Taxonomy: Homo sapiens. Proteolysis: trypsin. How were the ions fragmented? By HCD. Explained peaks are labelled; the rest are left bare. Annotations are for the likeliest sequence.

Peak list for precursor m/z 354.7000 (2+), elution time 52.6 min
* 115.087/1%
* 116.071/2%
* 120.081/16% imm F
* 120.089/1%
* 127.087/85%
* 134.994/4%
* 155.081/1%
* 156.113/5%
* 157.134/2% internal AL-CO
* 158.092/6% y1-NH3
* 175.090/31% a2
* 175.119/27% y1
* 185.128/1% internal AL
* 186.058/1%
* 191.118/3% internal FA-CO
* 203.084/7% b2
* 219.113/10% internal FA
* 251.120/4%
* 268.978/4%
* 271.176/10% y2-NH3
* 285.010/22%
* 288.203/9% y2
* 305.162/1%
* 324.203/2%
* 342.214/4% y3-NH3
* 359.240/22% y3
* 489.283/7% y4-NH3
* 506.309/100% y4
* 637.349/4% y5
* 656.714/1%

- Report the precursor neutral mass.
  Take the m/z, subtract 1.00728, multiply what remains by 2, and you get 707.385 Da.

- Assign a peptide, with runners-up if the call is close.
  AMFALR (strong)

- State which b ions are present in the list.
  b2.

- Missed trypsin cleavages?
  Missed cleavages: none.